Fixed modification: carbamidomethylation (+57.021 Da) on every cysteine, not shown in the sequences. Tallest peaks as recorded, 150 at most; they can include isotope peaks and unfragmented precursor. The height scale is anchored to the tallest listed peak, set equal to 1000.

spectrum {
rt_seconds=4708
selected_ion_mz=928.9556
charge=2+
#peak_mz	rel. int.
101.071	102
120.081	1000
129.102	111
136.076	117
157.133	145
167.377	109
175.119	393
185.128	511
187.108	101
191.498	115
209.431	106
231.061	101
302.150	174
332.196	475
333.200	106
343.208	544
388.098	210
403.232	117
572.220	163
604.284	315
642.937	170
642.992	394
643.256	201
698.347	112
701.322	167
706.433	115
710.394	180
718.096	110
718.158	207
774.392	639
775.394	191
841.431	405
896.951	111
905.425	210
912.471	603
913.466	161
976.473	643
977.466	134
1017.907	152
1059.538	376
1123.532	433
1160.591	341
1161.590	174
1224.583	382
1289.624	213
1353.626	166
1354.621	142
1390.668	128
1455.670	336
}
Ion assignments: 120.081 [imm F]; 157.133 [a2+]; 175.119 [y1+]; 185.128 [b2+]; 332.196 [b3+]; 333.200 [b3+ isotope]; 343.208 [y3+]; 403.232 [b4+]; 604.284 [y5+]; 710.394 [y7-CH4SO+]; 774.392 [y7+]; 775.394 [y7+ isotope]; 841.431 [y8-CH4SO+]; 896.951 [p-CH4SO++]; 905.425 [y8+]; 912.471 [y9-CH4SO+]; 913.466 [y9-CH4SO+ isotope]; 976.473 [y9+]; 1059.538 [y10-CH4SO+]; 1123.532 [y10+]; 1160.591 [y11-CH4SO+]; 1161.590 [y11-CH4SO+ isotope]; 1224.583 [y11+]; 1289.624 [y12-CH4SO+]; 1353.626 [y12+]; 1354.621 [y12+ isotope]; 1390.668 [y13-CH4SO+]
ID: ALFATETFAMGINM(+15.99)PAR (prob. 99%)
Modifications: oxidation on M14
Formula: C82H129N21O24S2
Calculated mass: 1855.8961 Da
Precursor error: +0.3 ppm
Share of listed intensity explained: 72%
Bonds covered: 12 of 16
Stretches of unproven order: A1-L2, G11-I12, N13-M14, P15-A16

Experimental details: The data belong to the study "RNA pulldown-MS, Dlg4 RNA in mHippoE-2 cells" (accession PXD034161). Species of origin: Mus musculus. Protein digestion was performed with trypsin. Analysis was carried out on Q Exactive HF.